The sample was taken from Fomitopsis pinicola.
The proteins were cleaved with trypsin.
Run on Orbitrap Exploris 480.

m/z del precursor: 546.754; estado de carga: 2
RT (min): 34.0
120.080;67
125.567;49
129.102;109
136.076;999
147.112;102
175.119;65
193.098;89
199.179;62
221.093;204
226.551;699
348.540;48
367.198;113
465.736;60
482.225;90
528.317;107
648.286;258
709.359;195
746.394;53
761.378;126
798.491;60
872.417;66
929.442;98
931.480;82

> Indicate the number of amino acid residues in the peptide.
Residue count: 10.

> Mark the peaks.
imm(Y) at 136.08 | b2 at 221.09 | y7 at 709.36 | y3 at 367.20 | y1-H2O at 129.10 | y1 at 147.11 | y9 at 929.44 | y4 at 482.23 | a2 at 193.10 | y8 at 872.42

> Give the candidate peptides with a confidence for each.
YGYGAVDGYK (confidence 99%)

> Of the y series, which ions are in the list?
y1, y3, y4, y7, y8 and y9.

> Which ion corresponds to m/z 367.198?
The m/z 367.198 peak is y3, meaning the last 3 residues (GYK), charge 1+.

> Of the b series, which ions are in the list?
b2.

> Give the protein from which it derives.
P/Homo B domain-containing protein (FOMPIDRAFT_1025244, S8FEJ4, Fomitopsis schrenkii), residues 463 to 472.